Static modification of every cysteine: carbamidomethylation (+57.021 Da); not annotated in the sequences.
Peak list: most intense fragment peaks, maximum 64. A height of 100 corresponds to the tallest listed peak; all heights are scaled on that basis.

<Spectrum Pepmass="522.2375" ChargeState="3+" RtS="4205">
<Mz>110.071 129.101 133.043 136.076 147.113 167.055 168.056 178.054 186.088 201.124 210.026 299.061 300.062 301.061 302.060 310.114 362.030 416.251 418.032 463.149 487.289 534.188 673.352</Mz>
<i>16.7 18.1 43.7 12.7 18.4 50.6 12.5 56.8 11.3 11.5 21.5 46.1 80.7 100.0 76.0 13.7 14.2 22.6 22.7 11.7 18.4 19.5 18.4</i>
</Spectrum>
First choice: M(ox)ADEAVCVGEAPTAK, 0.90
Mods: oxidation on M1; Explained intensity: 25%; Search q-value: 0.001; From protein: Propionyl-CoA carboxylase alpha chain, mitochondrial (pcca-1, Q19842); Protein positions: 91-105; Organism: Caenorhabditis elegans; Order taken from the database: M1-E4, V6-V8, G9-E10, P12-A14
Interpreted peaks:
m/z 129.101: y1-18
m/z 133.043: imm. C(cam)
m/z 147.113: y1
m/z 201.124: y2-17
m/z 416.251: y4
m/z 463.149: b4
m/z 487.289: y5
m/z 534.188: b5
m/z 673.352: y7

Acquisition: The sample under study is from Caenorhabditis elegans. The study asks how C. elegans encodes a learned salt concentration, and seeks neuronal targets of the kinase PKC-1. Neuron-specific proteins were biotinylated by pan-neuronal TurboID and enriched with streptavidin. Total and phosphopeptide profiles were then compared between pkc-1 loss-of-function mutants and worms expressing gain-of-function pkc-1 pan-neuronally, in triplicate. The sample: material: whole animals, neuronal proteins labelled by TurboID; genotype: pkc-1(nj3) loss of function; pan-neuronal TurboID; time: young adult; extract: streptavidin-enriched proteins, total peptides. Digested with trypsin. Mass spectrometer Q Exactive HF, fragmentation HCD.